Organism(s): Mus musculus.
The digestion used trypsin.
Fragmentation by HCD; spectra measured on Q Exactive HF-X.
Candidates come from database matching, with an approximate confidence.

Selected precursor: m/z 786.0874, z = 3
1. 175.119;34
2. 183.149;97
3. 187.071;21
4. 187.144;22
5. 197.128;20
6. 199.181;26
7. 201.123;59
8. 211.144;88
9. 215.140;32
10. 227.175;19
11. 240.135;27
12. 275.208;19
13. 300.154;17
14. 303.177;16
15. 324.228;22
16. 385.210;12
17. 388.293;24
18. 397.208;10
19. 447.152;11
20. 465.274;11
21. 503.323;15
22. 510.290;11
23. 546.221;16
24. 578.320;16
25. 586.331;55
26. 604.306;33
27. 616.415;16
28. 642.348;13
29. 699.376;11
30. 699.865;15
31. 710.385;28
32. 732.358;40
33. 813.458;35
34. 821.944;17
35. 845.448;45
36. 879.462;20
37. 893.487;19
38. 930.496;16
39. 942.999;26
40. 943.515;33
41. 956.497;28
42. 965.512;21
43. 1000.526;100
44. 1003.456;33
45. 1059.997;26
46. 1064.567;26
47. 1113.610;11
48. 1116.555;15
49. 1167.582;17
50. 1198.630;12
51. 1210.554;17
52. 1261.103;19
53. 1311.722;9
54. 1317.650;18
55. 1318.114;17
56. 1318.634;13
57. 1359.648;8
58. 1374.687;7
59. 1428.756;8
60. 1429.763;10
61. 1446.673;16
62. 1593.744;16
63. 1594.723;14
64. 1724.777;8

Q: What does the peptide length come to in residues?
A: 20 residues in total.

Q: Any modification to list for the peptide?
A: No, none to report.

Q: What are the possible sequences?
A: DLKDEIVRLNDSILQATEQR (99%)

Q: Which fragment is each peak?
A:
  175.119 y1
  201.123 a2
  303.177 y2
  604.306 y5
  699.865 b12^2
  732.358 y6
  821.944 y14^2
  845.448 y7
  942.999 y16^2
  1000.526 y17^2
  1064.567 y18^2

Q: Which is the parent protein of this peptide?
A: Desmoplakin (Dsp, E9Q557), residues 1260 to 1279.

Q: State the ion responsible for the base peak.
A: At m/z 1000.526: y17^2, corresponding to the last 17 residues (DEIVRLNDSILQATEQR), charge 2+.

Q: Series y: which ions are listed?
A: y1, y2, y5, y6, y7, y14, y16, y17 and y18.